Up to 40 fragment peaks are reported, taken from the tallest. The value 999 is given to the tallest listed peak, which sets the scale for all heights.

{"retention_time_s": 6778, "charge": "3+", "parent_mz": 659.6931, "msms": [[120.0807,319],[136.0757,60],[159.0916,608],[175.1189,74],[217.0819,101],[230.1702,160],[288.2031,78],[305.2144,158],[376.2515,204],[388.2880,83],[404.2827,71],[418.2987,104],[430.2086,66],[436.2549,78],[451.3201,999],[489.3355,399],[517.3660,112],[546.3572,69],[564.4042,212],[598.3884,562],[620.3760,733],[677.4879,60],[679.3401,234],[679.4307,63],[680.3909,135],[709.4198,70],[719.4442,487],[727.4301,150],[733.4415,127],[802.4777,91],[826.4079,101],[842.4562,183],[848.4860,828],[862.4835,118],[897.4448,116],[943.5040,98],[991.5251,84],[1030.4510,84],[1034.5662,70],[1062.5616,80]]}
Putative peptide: [TMTpro]-ALMVEWTDEFK[TMTpro] (0.99)
Calculated monoisotopic mass: 1976.0574 Da | Precursor mass error: +0.0 ppm | Intensity explained: 71% | Backbone bonds with an ion: 10 of 10 | Organism: Mus musculus | Residues the ladder does not order: none
Peak annotations:
451.3201: y1 +K[TMTpro]
598.3884: y2 +F
727.4301: y3 +E
842.4562: y4 +D
943.5040: y5 +T
376.2515: b1 +[TMTpro]-A
489.3355: b2 +L
620.3760: b3 +M
719.4442: b4 +V
848.4860: b5 +E
1034.5662: b6 +W
709.4198: y3-H2O
217.0819: int(TD)
120.0807: immonium F
159.0916: immonium W
305.2144: cleaved tag
Probable second peptide in the scan: [TMTpro]-LVSEEEALGFFK[TMTpro] (3+), giving b2 517.3660, b4 733.4415, y4 802.4777, b5 862.4835, b6 991.5251, b7 1062.5616

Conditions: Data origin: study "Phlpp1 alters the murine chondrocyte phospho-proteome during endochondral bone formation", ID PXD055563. The specimen is from Mus musculus. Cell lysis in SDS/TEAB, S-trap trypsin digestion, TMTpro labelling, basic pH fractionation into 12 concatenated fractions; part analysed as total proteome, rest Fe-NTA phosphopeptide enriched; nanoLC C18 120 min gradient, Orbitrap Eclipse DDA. Experimental condition: material: chondrocytes; extract: total protein (unenriched); fraction: 07. Peptides were produced with trypsin as the protease.